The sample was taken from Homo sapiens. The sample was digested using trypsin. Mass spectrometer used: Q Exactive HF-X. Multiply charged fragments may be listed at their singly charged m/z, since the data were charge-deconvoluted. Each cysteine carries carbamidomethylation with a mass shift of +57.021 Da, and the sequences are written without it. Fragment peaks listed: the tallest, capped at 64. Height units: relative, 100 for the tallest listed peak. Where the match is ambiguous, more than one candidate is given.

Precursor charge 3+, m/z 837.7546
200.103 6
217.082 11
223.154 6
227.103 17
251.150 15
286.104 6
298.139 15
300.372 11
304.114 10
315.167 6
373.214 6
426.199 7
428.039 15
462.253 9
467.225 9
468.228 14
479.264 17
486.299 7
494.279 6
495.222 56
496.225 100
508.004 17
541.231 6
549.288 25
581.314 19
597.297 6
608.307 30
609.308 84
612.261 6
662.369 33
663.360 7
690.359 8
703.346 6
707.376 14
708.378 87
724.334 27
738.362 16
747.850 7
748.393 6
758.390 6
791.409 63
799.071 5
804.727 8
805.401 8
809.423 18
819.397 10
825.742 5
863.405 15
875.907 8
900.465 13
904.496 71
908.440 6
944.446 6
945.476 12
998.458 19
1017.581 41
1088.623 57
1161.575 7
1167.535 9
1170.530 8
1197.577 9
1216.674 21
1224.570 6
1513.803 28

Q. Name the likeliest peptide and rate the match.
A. GNK(+4)S(ph)ILDADPEAQALLEISGHSR(+6)
Probability: 99%
Close rivals: none close

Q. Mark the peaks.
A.
251.150 → y2-17
298.139 → int(PEA)
373.214 → b4-98
426.199 → int(PEAQ)
462.253 → y4
486.299 → b5-98
549.288 → y5
662.369 → y6
747.850 → b14^2
748.393 → y14-18^2
791.409 → y7
900.465 → b9-98
904.496 → y8
998.458 → b9
1017.581 → y9
1088.623 → y10
1161.575 → y21-18^2
1216.674 → y11
1513.803 → y14

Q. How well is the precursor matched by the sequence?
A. That is an error of +0.3 ppm, since the calculated m/z is 837.7543.

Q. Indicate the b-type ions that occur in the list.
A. b9 and b14.

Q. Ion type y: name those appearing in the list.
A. y4, y5, y6, y7, y8, y9, y10, y11 and y14.

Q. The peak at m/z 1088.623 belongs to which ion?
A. The peak at m/z 1088.623 is assigned to y10, which represents the last 10 residues (ALLEISGHSR), charge 1+.